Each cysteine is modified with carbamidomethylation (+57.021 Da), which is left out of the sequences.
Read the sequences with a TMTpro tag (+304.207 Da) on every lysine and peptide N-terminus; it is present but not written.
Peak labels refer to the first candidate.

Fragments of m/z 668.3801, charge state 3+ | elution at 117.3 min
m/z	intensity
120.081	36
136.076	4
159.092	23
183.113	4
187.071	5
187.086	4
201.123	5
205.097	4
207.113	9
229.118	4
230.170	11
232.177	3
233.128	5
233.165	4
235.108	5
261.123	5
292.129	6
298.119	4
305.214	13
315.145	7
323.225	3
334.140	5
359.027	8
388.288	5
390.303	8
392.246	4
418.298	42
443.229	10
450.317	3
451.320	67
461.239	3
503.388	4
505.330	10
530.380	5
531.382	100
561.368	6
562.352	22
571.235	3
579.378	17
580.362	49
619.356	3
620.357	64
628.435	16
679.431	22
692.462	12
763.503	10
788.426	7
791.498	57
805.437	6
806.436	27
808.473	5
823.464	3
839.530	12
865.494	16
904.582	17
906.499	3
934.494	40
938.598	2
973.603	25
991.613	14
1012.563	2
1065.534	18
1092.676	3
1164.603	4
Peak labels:
y1: 451.32
y2: 579.38
y3: 692.46
y4: 839.53
y5: 938.60
b1: 392.25
b2: 505.33
b3: 620.36
b4: 806.44
b5: 934.49
b6: 1065.53
b7: 1164.60
y2-H2O: 561.37
y2-NH3: 562.35
b4-H2O: 788.43
a5: 906.50
immonium F: 120.08
immonium W: 159.09
tag ion: 305.21
Possible peptides:
1) SLDWQMVFLQK, probability 99%
Modifications: only the fixed ones
Elemental formula: C81[13C]14H149N17[15N]4O23S
Monoisotopic mass: 2002.1207 Da
Mass error: -1.1 ppm
Backbone bonds with an ion: 10 of 10
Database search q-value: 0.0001
Source protein: Beta-adrenergic receptor kinase 1 (Grk2, Q99MK8)
Observed mass: 2002.118 Da
Stretches of unproven order: none
Further peaks fit a co-eluting peptide: IIPYLSFGEVEK (3+), giving b2 531.38, y2 580.36, b3 628.44, y3 679.43, b4 791.50, y4 808.47, y5 865.49, b5 904.58, b6 991.61, y6 1012.56

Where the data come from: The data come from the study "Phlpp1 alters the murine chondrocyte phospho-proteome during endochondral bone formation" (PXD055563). Species of origin: Mus musculus. Sample conditions: material: chondrocytes; extract: total protein (unenriched); fraction: 08. Cleaved with trypsin. Which instrument? Orbitrap Fusion Lumos.